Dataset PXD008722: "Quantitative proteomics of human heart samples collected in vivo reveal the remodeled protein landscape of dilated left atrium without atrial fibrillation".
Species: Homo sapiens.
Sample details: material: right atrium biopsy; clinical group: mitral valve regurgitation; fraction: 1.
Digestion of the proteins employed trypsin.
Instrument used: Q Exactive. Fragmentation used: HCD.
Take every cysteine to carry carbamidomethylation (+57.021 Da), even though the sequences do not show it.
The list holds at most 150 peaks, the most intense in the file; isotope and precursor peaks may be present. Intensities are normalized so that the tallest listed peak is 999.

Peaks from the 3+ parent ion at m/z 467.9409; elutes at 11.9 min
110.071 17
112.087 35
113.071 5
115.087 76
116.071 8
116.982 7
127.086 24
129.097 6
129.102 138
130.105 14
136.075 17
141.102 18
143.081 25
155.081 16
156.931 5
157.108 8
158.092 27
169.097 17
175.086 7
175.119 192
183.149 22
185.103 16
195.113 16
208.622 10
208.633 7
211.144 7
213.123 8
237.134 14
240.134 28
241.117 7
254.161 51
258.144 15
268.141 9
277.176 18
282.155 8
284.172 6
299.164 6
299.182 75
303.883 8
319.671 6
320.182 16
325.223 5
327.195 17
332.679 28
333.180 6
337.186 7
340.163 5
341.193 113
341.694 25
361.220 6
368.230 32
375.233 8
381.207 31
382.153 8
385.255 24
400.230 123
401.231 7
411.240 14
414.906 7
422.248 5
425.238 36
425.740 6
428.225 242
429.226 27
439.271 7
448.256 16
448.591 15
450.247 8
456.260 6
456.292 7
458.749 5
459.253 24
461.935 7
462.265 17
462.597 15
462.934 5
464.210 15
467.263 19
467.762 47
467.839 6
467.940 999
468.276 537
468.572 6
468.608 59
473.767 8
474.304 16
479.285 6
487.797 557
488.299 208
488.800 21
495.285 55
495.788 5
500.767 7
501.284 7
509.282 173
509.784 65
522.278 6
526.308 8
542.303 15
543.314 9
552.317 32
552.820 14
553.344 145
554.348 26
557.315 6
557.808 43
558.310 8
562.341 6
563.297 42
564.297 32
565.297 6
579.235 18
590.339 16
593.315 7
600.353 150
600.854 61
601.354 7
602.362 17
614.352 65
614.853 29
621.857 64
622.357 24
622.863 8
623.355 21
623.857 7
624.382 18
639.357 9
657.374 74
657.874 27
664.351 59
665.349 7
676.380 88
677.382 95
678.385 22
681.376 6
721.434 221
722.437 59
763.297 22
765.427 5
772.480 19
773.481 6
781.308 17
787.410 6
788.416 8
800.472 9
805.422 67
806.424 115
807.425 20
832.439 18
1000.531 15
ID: AAREPRPAPAPIR
Estimated probability: 0.99
Other possibilities: nothing close
Formula: C61H104N22O16
Share of listed intensity explained: 75%
Backbone bonds with an ion: 11 of 12
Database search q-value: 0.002
Protein's organism: Homo sapiens
Neutral mass: 1400.801 Da
Specificity: one end was not made by the enzyme
Peak identities: 175.119: y1 | 385.255: y3 | 456.292: y4 | 553.344: y5 | 277.176: y5^2+ | 624.382: y6 | 721.434: y7 | 361.220: y7^2+ | 439.271: y8^2+ | 487.797: y9^2+ | 552.317: y10^2+ | 143.081: b2 | 299.182: b3 | 428.225: b4 | 681.376: b6 | 341.193: b6^2+ | 425.238: b8^2+ | 473.767: b9^2+ | 509.282: b10^2+ | 557.808: b11^2+ | 614.352: b12^2+ | 157.108: y1-H2O | 158.092: y1-NH3 | 368.230: y3-NH3 | 479.285: y9-NH3^2+ | 543.314: y10-H2O^2+ | 621.857: y11-NH3^2+ | 657.374: y12-NH3^2+ | 282.155: b3-NH3 | 664.351: b6-NH3 | 332.679: b6-NH3^2+ | 381.207: b7-NH3^2+ | 832.439: b8-NH3 | 1000.531: b10-NH3 | 500.767: b10-NH3^2+ | 115.087: a2 | 400.230: a4 | 461.935: p-H2O^3+ | 462.265: p-NH3^3+ | 467.940: p^3+ | 141.102: int(PA-CO) | 169.097: int(PA) | 183.149: int(PI-CO) | 211.144: int(PI) | 240.134: int(APA) | 254.161: int(PR) | 337.186: int(PAPA) | 422.248: int(PRPA) | 590.339: int(PRPAPA) | 112.087: R-NH3 immonium | 333.180: b6-NH3^2+ 13C | 341.694: b6^2+ 13C | 401.231: a4 13C | 425.740: b8^2+ 13C | 429.226: b4 13C | 462.597: p-NH3^3+ 13C | 462.934: p-NH3^3+ 13C2 | 468.276: p^3+ 13C | 468.608: p^3+ 13C2 | 488.299: y9^2+ 13C | 488.800: y9^2+ 13C2 | 509.784: b10^2+ 13C | 552.820: y10^2+ 13C | 554.348: y5 13C | 558.310: b11^2+ 13C | 614.853: b12^2+ 13C | 622.357: y11-NH3^2+ 13C | 622.863: y11-NH3^2+ 13C2 | 657.874: y12-NH3^2+ 13C | 665.349: b6-NH3 13C | 722.437: y7 13C